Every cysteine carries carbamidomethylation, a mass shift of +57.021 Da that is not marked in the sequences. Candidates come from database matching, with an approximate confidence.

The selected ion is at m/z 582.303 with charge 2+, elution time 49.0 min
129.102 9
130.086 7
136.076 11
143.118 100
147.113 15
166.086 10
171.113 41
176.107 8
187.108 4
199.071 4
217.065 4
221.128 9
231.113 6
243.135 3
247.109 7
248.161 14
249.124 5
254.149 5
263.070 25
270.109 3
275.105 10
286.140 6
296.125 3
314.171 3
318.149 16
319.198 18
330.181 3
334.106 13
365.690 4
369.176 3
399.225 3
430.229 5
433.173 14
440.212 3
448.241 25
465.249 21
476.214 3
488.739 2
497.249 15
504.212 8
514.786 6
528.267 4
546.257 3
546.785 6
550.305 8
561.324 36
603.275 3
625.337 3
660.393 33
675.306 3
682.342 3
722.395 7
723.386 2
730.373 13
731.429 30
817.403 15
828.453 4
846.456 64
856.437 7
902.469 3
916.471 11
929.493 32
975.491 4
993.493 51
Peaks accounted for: 143.118 is a2, 846.456 is y8, 993.493 is y9, 171.113 is b2, 561.324 is y5, 660.393 is y6, 929.493 is y9-CH4SO, 731.429 is y7, 448.241 is y4, 263.070 is internal M[Oxidation]D, 465.249 is y9-CH4SO++, 319.198 is y3, 318.149 is b3, 497.249 is y9++, 147.113 is y1, 248.161 is y2, 433.173 is b4, 334.106 is internal M[Oxidation]DA, 129.102 is y1-H2O, 550.305 is precursor-CH4SO++, 504.212 is b5, 247.109 is internal VM[Oxidation], 130.086 is y1-NH3, 286.140 is internal DAV, 514.786 is y10-CH4SO++, 546.785 is y10++, 430.229 is y4-H2O, 254.149 is b3-CH4SO, 828.453 is y8-H2O, 399.225 is internal DAVI, 476.214 is a5, 603.275 is b6, 314.171 is internal IEA, 369.176 is b4-CH4SO, 243.135 is internal IE, 440.212 is b5-CH4SO, 488.739 is y9-NH3++
Match: AVM[Oxidation]DAVIEATK, confident
Formula: C49H86N12O18S
Matched intensity: 80%
Bond coverage: 10 of 10
Protein match: Phosphoglycerate kinase (RvY_17552-1, A0A1D1W2I0)
Measured neutral mass: 1162.591 Da

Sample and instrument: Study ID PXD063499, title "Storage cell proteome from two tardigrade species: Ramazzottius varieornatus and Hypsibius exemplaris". The study's record names Ramazzottius varieornatus and Hypsibius exemplaris. Two tardigrade species with different desiccation tolerance were compared by proteomics of their isolated storage cells, aiming to identify protein differences that could explain the tolerance disparity. Storage cells were isolated from starved adult animals of each species. Conditions of this sample: material: storage cells; treatment: starved 48 h. Digest: trypsin. Note that the data were acquired on Orbitrap Exploris 480 with HCD fragmentation.